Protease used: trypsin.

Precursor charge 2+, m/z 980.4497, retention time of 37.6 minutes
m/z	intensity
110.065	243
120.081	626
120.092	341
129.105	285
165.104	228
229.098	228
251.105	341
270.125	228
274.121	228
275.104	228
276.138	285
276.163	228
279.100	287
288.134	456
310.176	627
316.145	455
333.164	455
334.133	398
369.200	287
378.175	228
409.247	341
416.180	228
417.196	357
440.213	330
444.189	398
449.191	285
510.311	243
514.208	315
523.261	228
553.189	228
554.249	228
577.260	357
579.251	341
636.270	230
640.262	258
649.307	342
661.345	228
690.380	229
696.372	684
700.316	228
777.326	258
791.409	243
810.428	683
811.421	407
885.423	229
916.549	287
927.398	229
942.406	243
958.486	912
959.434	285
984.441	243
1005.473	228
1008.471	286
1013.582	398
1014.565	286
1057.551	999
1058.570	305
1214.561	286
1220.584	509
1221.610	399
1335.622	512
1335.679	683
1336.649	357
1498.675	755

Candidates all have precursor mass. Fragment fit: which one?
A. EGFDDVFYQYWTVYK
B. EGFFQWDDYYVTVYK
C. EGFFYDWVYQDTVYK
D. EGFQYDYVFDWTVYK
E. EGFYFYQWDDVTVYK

Pick D, EGFQYDYVFDWTVYK.

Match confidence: near certain, 99%
Peaks accounted for: 120.081 (imm(F)), 310.176 (y2+), 334.133 (b3+), 409.247 (y3+), 444.189 (b4-H2O+), 696.372 (y5+), 1057.551 (y8+), 1220.584 (y9+), 1335.622 (y10+), 1498.675 (y11+)